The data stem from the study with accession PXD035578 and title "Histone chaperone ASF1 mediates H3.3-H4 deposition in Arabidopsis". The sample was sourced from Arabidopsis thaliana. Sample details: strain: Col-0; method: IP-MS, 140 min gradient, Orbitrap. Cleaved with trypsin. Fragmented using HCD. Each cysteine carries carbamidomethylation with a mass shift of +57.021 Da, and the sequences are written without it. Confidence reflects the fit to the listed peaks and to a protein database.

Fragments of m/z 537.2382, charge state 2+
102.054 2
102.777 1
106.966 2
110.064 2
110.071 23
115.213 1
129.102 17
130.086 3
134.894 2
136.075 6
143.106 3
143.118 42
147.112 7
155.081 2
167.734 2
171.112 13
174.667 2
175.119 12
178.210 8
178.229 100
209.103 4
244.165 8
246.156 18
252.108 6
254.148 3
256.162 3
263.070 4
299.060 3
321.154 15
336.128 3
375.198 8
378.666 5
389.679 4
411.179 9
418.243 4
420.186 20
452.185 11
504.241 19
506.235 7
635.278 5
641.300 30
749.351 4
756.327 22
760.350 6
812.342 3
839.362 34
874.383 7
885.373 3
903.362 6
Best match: GIM[+15.9949]DHEEAR 99%
Theoretical neutral mass: 1072.4608 Da
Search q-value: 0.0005
Observed mass: 1072.462 Da
Cleavage: one end was not made by the enzyme
Stretches of unproven order: G1-I2
Fragment ions:
ion	m/z
y1	175.119
y2	246.156
y3	375.198
y4	504.241
y5	641.300
y5++	321.154
y6	756.327
y6++	378.666
y7	903.362
y7++	452.185
b2	171.112
y7-CH4SO	839.362
y7-CH4SO++	420.186
b3-CH4SO	254.148
b5-CH4SO	506.235
b6-CH4SO	635.278
a2	143.118
int M[+15.9949]D	263.070
imm(E)	102.054
imm(H)	110.071